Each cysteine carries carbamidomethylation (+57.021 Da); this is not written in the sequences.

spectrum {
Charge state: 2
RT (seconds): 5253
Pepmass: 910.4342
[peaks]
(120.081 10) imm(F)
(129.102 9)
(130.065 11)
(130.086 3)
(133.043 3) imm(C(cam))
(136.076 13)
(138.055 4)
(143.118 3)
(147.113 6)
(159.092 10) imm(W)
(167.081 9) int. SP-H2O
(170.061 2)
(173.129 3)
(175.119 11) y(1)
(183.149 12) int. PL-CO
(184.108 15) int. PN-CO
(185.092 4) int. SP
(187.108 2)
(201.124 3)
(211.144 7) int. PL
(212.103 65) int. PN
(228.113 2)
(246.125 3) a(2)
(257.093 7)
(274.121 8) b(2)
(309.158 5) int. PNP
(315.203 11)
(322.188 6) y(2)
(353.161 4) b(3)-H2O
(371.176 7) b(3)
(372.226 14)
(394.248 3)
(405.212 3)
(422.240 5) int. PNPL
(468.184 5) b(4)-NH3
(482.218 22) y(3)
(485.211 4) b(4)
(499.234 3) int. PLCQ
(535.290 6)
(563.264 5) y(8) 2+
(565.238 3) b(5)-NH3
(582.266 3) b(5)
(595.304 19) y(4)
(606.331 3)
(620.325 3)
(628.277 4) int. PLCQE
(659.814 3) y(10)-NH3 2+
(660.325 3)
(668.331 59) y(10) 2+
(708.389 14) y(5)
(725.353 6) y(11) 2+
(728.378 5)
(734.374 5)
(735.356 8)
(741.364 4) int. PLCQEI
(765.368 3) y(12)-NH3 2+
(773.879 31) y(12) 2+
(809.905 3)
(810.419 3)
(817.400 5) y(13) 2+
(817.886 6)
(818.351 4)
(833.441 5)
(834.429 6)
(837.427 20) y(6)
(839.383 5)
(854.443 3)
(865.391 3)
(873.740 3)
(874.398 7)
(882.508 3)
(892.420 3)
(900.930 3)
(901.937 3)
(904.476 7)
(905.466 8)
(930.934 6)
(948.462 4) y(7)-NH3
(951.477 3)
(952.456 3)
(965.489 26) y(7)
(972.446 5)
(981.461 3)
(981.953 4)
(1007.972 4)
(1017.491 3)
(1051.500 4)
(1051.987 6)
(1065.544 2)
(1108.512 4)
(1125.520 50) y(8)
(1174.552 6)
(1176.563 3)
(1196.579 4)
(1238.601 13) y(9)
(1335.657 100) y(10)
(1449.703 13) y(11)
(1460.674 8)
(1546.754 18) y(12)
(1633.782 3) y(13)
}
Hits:
- WSPNPLCQEIICFR, near certain
Mods: only the fixed ones
Elemental formula: C81H122N22O22S2
Calculated monoisotopic mass: 1818.8545 Da
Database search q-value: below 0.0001
Taxon: Dicentrarchus labrax
Stretches of unproven order: none

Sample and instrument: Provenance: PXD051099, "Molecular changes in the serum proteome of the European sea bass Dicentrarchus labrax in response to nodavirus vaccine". This sample is of Dicentrarchus labrax origin. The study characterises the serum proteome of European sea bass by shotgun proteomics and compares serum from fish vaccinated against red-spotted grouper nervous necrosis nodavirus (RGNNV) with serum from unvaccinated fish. enzyme=trypsin. Analysis was carried out on Orbitrap Exploris 480.